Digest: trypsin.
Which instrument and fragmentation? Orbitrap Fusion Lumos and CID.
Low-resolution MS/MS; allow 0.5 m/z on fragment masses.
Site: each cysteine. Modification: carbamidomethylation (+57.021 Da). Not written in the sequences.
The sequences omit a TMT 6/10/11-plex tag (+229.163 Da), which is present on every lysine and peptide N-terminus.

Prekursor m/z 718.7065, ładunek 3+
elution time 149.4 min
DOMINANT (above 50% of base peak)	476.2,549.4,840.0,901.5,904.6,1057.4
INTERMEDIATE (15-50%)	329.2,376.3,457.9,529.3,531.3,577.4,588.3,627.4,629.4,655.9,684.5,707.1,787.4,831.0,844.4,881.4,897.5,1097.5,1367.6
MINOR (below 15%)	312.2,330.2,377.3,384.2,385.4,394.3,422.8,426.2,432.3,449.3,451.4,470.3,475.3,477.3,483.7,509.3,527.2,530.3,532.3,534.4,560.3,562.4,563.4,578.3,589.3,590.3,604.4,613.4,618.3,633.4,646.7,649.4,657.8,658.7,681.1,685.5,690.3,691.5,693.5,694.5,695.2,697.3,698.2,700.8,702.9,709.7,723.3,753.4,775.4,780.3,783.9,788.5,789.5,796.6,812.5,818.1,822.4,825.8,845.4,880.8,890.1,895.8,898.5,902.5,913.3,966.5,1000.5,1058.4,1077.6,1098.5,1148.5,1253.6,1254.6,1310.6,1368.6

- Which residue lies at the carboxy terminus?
  R, arginine.

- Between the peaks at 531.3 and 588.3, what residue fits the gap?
  Spacing 57.0 -> glycine (G), residue mass 57.0.

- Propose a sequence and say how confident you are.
  MAVGPPDCPVGGPLTFPGR (0.99)

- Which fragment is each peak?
  904.6 → b16-H2O²⁺
840.0 → b15²⁺
476.2 → y4
549.4 → y11²⁺
1057.4 → b8
901.5 → y9
329.2 → y3
531.3 → b3
787.4 → y7
627.4 → b10²⁺
1097.5 → y11
684.5 → b12²⁺
588.3 → b4
844.4 → y8
831.0 → b15-H2O²⁺
577.4 → y5
1367.6 → b12
629.4 → y12²⁺
655.9 → b11²⁺
897.5 → b7 or y18²⁺
529.3 → b8²⁺
1058.4 → b8 M+1
1253.6 → b10
788.5 → y7 M+1
394.3 → y7²⁺
902.5 → y9 M+1
783.9 → y15²⁺
477.3 → y4 M+1
1098.5 → y11 M+1
1310.6 → b11
812.5 → y16²⁺
589.3 → b4 M+1
532.3 → b3 M+1
432.3 → b2
578.3 → y5 M+1
845.4 → y8 M+1
1000.5 → y10
1368.6 → b12 M+1
1254.6 → b10 M+1
312.2 → y3-NH3
451.4 → y9²⁺
690.3 → y6

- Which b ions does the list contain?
  b2, b3, b4, b8, b10, b11, b12 and b15.

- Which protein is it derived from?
  INO80 complex subunit E (INO80E, Q8NBZ0), residues 172 to 190.

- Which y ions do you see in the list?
  y3, y4, y5, y6, y7, y8, y9, y10, y11, y12, y15 and y16.

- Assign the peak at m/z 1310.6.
  The m/z 1310.6 peak is b11, meaning the first 11 residues (MAVGPPDCPVG), charge 1+.